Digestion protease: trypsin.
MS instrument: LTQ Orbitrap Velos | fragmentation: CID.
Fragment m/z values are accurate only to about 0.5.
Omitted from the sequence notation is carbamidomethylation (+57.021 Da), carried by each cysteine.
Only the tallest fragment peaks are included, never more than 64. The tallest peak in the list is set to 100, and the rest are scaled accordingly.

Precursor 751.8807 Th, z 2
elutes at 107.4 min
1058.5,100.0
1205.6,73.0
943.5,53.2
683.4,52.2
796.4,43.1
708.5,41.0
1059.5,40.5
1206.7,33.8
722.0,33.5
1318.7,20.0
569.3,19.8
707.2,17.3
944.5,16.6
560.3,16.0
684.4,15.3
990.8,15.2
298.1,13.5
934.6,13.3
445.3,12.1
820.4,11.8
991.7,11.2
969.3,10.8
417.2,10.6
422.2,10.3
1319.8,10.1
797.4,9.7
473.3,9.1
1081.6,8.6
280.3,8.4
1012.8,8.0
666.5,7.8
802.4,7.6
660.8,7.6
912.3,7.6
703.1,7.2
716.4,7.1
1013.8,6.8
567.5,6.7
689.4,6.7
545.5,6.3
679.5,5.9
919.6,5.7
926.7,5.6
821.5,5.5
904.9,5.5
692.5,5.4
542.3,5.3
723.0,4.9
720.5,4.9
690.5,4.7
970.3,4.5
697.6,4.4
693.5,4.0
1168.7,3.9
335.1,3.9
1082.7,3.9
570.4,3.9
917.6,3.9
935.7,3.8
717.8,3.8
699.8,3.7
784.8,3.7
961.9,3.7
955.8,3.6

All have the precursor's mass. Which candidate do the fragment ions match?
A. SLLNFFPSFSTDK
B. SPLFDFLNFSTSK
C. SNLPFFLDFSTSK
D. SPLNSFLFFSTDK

B

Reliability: 99%
Fragment ions: {"1058.5": "y9", "1205.6": "y10", "943.5": "y8", "683.4": "y6", "796.4": "y7", "708.5": "y12^2", "1059.5": "y9 isotope", "1206.7": "y10 isotope", "1318.7": "y11", "569.3": "y5", "944.5": "y8 isotope", "560.3": "b5", "684.4": "y6 isotope", "298.1": "b3", "934.6": "b8", "445.3": "b4", "820.4": "b7", "417.2": "a4", "422.2": "y4", "1319.8": "y11 isotope", "797.4": "y7 isotope", "1081.6": "b9", "280.3": "b3-H2O", "802.4": "b7-H2O", "689.4": "b6-H2O", "821.5": "b7 isotope", "542.3": "b5-H2O", "1168.7": "b10", "335.1": "y3", "1082.7": "b9 isotope", "570.4": "y5 isotope", "917.6": "b8-NH3", "935.7": "b8 isotope"}